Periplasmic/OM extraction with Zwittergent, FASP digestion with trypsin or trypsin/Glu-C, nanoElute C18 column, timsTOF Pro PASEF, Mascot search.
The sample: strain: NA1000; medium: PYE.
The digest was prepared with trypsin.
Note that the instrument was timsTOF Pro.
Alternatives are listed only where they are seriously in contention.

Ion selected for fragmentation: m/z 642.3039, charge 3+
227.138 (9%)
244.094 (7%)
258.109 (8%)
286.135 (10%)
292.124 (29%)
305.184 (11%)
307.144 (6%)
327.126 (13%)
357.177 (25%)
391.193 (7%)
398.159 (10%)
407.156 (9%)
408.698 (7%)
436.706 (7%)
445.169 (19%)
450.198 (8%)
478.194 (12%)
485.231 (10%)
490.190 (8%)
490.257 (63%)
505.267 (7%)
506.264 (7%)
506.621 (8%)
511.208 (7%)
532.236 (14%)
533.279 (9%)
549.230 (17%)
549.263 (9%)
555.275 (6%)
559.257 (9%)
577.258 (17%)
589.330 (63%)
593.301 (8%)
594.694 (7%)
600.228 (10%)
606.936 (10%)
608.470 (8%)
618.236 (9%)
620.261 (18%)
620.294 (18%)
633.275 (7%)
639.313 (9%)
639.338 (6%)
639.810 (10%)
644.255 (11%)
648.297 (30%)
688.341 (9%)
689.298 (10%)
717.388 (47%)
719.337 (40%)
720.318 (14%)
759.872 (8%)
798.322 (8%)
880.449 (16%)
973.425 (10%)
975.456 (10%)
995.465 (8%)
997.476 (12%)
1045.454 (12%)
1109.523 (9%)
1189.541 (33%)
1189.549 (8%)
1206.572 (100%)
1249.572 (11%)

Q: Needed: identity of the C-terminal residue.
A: Lysine, symbol K.

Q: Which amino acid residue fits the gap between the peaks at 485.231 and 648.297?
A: Gap of 163.066 observed, consistent with residue mass 163.063 for tyrosine (Y).

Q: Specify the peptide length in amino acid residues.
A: Peptide length = 19 residues.

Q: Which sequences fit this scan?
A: AAVDAGYAPNDYQVGQTGK
Est. probability: 99%

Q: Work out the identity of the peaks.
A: 305.184: y3, 490.257: y5, 589.330: y6, 717.388: y7, 880.449: y8, 995.465: y9, 1109.523: y10, 1206.572: y11, 639.313: y12++, 357.177: b4, 485.231: b6, 648.297: b7, 719.337: b8, 1045.454: b11, 1189.549: y11-NH3, 244.094: internal DAG, 407.156: internal DYQ, 490.190: internal PNDY, 639.810: y12++ iso1

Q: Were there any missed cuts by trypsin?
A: There are none.

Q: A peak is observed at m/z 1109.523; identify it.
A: The annotation at m/z 1109.523 is y10, which stands for the last 10 residues (NDYQVGQTGK), charge 1+.

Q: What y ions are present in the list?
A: y3, y5, y6, y7, y8, y9, y10, y11 and y12.